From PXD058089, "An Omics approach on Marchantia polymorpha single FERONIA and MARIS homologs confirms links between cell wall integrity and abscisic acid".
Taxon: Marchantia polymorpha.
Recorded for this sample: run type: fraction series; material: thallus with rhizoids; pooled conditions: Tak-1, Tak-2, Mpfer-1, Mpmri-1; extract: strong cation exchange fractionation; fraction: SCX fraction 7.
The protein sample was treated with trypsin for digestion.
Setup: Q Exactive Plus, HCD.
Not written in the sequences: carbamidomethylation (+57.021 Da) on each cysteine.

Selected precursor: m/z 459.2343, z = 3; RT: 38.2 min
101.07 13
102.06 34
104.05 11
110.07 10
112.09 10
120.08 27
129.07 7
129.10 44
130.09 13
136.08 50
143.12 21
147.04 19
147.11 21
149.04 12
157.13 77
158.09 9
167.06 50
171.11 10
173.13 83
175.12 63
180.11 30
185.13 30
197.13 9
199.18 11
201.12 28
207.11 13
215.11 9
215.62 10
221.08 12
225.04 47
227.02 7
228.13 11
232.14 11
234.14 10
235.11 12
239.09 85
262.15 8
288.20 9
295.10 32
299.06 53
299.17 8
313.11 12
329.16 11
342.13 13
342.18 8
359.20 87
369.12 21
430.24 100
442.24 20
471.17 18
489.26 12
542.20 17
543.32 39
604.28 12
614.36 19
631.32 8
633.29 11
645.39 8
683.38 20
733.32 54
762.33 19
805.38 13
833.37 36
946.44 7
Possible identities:
1. KYPDEEAIAPSR: 99%
Chemical formula: C60H94N16O21
Calculated monoisotopic mass: 1374.6779 Da
Explained intensity: 38%
Cleavages seen: 7 of 11
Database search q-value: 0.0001
Peak labels: 102.06: immonium E, 112.09: immonium R-NH3, 136.08: immonium Y, 158.09: y_1-NH3, 175.12: y_1, 180.11: y_3(2+), 207.11: y_4-NH3(2+), 215.62: y_4(2+), 262.15: y_2, 299.17: y_6-NH3(2+), 342.13: internal PDE, 342.18: y_3-NH3, 359.20: y_3, 430.24: y_4, 471.17: internal PDEE, 542.20: internal PDEEA, 543.32: y_5, 614.36: y_6, 633.29: b_5, 762.33: b_6, 833.37: b_7, 946.44: b_8